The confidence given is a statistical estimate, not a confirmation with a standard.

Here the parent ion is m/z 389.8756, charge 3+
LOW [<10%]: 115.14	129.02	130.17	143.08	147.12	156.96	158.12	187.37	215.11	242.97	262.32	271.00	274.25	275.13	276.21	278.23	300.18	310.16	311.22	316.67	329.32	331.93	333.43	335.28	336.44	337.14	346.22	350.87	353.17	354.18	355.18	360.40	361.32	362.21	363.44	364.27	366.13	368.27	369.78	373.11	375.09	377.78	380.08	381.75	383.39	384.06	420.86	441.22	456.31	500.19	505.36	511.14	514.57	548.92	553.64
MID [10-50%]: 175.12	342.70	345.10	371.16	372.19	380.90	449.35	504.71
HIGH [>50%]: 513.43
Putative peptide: AAQGLGAVTHDK [99%]
Monoisotopic mass: 1166.6044 Da; Precursor error: +0.5 ppm; Cleavages seen: 6 of 11; Protein match: SCP domain-containing protein (SAMN02745229_02531, A0A1M5ZPM4); Species: Butyrivibrio fibrisolvens; Observed mass: 1166.605 Da
Peaks accounted for: y1 at 147.12 | y4 at 500.19 | y7 2+ at 364.27 | y9 2+ at 449.35 | y10 2+ at 513.43 | y10 3+ at 342.70 | y11 2+ at 548.92 | b2 at 143.08 | b3 at 271.00 | b4-H2O at 310.16 | a2 at 115.14

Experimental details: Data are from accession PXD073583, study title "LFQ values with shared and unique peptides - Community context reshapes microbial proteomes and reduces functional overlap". The sample: medium: YCFA medium. Proteins were subjected to digestion with trypsin. Fragmented using CID. MS2 resolution: low (0.5 m/z tolerance).